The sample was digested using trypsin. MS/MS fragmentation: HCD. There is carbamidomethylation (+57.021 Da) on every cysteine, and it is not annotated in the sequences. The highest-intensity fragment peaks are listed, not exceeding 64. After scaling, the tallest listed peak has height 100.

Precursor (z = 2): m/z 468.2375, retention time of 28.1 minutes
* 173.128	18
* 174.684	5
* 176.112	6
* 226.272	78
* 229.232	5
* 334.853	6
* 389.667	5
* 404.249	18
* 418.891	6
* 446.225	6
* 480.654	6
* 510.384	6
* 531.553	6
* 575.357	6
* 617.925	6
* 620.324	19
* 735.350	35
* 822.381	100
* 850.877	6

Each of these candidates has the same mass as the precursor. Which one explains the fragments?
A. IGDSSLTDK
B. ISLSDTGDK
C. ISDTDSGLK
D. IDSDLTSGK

Select C (ISDTDSGLK).

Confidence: confident
Annotated peaks:
173.128  a2
404.249  y4
620.324  y6
735.350  y7
822.381  y8